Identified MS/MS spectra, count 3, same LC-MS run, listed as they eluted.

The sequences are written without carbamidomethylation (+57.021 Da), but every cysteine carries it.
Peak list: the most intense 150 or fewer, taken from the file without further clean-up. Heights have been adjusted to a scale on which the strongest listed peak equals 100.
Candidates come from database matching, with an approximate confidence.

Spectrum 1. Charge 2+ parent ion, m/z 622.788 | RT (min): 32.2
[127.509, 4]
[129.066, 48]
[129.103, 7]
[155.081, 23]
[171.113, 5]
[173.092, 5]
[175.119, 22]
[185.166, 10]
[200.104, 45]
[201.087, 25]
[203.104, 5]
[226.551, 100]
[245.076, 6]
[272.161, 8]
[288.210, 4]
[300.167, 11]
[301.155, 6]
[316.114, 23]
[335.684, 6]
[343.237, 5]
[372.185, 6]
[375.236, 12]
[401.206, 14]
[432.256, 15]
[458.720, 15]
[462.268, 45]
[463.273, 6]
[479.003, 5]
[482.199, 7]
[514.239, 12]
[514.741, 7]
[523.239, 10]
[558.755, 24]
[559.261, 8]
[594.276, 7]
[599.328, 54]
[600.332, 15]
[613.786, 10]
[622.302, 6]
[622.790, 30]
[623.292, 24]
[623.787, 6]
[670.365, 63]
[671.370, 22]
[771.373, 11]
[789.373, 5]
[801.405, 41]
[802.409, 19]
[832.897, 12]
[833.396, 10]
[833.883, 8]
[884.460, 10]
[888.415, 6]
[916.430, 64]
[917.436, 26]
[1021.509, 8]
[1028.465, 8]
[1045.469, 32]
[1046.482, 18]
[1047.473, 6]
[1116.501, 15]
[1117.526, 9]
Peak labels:
y1+ 175.12
y3+ 375.24
y4+ 462.27
y5+ 599.33
y6+ 670.37
y6++ 335.68
y7+ 801.41
y7++ 401.21
y8+ 916.43
y8++ 458.72
y9+ 1045.47
y9++ 523.24
y10+ 1116.50
y10++ 558.76
y11++ 594.28
b2+ 129.07
b3+ 200.10
y9-H2O++ 514.24
p-H2O++ 613.79
p++ 622.79
AE-CO internal 173.09
AE internal 201.09
ED internal 245.08
AED internal 316.11
y4+ iso1 463.27
y9-H2O++ iso1 514.74
y10++ iso1 559.26
y5+ iso1 600.33
p++ iso1 623.29
y6+ iso1 671.37
y7+ iso1 802.41
y8+ iso1 917.44
Interpretation: GAAEDMAHSSLR - very high, 99%
PTMs: none | Elemental formula: C49H81N17O19S | Peptide ends: one end was not made by the enzyme | Stretches of unproven order: S10-L11

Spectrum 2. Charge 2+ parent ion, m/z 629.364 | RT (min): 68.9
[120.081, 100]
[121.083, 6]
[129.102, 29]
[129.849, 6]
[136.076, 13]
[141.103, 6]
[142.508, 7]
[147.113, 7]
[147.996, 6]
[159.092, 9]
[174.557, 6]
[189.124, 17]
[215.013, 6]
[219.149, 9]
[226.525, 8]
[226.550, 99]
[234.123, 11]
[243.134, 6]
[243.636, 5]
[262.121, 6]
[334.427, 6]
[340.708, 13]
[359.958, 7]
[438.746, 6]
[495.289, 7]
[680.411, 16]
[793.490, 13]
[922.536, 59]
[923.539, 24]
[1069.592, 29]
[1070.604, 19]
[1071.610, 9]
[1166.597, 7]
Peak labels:
y2+ 189.12
b7+ 680.41
b7++ 340.71
b8+ 793.49
b9+ 922.54
b10+ 1069.59
b5-NH3+ 495.29
LE internal 243.13
imm F 120.08
imm F iso1 121.08
b9+ iso1 923.54
b10+ iso1 1070.60
b10+ iso2 1071.61
Interpretation: KLVGNPALEFVA - high, 85%
PTMs: none | Elemental formula: C59H96N14O16 | Peptide ends: one end was not made by the enzyme | Stretches of unproven order: K1-A7, V11-A12

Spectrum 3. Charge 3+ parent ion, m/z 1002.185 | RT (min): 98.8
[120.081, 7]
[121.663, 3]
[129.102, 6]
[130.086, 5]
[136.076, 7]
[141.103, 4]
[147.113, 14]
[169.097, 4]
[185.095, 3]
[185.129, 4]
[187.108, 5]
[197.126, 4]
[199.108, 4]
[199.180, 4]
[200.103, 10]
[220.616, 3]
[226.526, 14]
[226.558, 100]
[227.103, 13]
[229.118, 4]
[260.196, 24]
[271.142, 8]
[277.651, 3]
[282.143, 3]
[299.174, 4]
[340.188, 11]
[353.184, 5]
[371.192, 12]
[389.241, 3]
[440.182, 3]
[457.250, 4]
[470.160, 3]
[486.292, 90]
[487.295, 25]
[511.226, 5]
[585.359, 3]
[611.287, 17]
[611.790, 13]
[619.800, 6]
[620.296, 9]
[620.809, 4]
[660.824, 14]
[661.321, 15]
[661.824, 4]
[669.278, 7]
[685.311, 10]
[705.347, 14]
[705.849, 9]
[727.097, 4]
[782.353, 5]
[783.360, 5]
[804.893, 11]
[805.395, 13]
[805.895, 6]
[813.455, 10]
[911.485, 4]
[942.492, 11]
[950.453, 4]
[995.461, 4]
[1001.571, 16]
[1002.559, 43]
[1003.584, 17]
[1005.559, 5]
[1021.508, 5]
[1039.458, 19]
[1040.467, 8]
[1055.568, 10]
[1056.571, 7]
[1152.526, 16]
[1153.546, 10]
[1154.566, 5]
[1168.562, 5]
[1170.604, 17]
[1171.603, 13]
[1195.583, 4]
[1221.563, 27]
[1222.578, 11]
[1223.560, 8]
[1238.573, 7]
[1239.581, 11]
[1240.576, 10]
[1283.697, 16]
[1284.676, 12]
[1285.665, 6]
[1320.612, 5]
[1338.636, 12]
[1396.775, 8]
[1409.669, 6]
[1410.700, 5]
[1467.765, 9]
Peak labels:
y1+ 147.11
y2+ 260.20
y3+ 389.24
y4+ 486.29
y5+ 585.36
y7+ 813.46
y8+ 942.49
y9+ 1055.57
y10+ 1170.60
y11+ 1283.70
y12+ 1396.78
b2+ 169.10
b4+ 371.19
b10+ 1039.46
b11+ 1152.53
b12+ 1239.58
b13+ 1338.64
b14+ 1409.67
y1-H2O+ 129.10
y1-NH3+ 130.09
b4-H2O+ 353.18
b12-H2O+ 1221.56
b13-H2O+ 1320.61
a2+ 141.10
AI internal 185.13
SV internal 187.11
VP internal 197.13
PT internal 199.11
AQ internal 200.10
PE internal 227.10
ID internal 229.12
AQA internal 271.14
PEL internal 340.19
y4+ iso1 487.30
b10+ iso1 1040.47
y9+ iso1 1056.57
y10+ iso1 1171.60
b12+ iso1 1240.58
Interpretation: APTTPPDETEISVAQAIIDLENNVPELK - very high, 99%
PTMs: none | Elemental formula: C131H214N32O48 | From protein: Cns1/TTC4 wheel domain-containing protein (FOMPIDRAFT_151062, S8ECR7) | Peptide ends: one end was not made by the enzyme | Stretches of unproven order: A1-P2, P5-E10, Q15-A16

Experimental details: The sample comes from Fomitopsis pinicola. Proteins were cut into peptides with trypsin. MS/MS acquired on Orbitrap Exploris 480.